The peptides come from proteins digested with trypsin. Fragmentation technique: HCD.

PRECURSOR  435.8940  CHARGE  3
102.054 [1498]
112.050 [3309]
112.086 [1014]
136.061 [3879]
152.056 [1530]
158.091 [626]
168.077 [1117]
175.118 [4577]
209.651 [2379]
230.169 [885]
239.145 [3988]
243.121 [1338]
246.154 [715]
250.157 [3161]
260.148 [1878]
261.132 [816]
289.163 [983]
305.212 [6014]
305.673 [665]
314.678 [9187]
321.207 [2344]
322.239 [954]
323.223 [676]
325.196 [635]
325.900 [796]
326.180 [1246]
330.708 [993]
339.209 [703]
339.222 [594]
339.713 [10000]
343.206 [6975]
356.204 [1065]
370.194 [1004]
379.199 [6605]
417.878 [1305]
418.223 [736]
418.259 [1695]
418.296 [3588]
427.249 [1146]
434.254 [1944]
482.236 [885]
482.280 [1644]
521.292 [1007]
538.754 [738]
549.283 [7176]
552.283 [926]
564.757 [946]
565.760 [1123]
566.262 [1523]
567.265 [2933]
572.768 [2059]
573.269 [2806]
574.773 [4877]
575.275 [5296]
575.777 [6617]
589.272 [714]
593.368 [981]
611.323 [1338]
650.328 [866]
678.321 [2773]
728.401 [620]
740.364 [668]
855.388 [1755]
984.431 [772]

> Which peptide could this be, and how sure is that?
1) [TMTpro]-EDEERPAR (confidence 0.99)

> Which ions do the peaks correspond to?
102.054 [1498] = imm(E)
112.050 [3309] = unknown
112.086 [1014] = imm(R-NH3)
136.061 [3879] = unknown
152.056 [1530] = unknown
158.091 [626] = y1-NH3
168.077 [1117] = unknown
175.118 [4577] = y1
209.651 [2379] = unknown
230.169 [885] = unknown
239.145 [3988] = unknown
243.121 [1338] = unknown
246.154 [715] = y2
250.157 [3161] = y4++
260.148 [1878] = unknown
261.132 [816] = unknown
289.163 [983] = unknown
305.212 [6014] = whole tag
305.673 [665] = y5-H2O++
314.678 [9187] = y5++
321.207 [2344] = unknown
322.239 [954] = unknown
323.223 [676] = unknown
325.196 [635] = y3-H2O
325.900 [796] = unknown
326.180 [1246] = y3-NH3
330.708 [993] = unknown
339.209 [703] = unknown
339.222 [594] = unknown
339.713 [10000] = unknown
343.206 [6975] = y3
356.204 [1065] = unknown
370.194 [1004] = y6-H2O++
379.199 [6605] = y6++
417.878 [1305] = unknown
418.223 [736] = unknown
418.259 [1695] = unknown
418.296 [3588] = unknown
427.249 [1146] = unknown
434.254 [1944] = b1
482.236 [885] = b5++
482.280 [1644] = y4-NH3
521.292 [1007] = unknown
538.754 [738] = unknown
549.283 [7176] = b2
552.283 [926] = unknown
564.757 [946] = unknown
565.760 [1123] = unknown
566.262 [1523] = unknown
567.265 [2933] = unknown
572.768 [2059] = unknown
573.269 [2806] = unknown
574.773 [4877] = unknown
575.275 [5296] = unknown
575.777 [6617] = unknown
589.272 [714] = unknown
593.368 [981] = unknown
611.323 [1338] = y5-NH3
650.328 [866] = a3
678.321 [2773] = b3
728.401 [620] = unknown
740.364 [668] = y6-NH3
855.388 [1755] = y7-NH3
984.431 [772] = unknown

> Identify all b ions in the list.
b1, b2, b3 and b5.

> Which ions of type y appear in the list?
y1, y2, y3, y4, y5 and y6.

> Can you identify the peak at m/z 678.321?
The peak at m/z 678.321 comes from b3, that is, the first 3 residues (EDE), charge 1+.

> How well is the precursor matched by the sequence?
A theoretical m/z of 435.8955 puts the error at -3.3 ppm.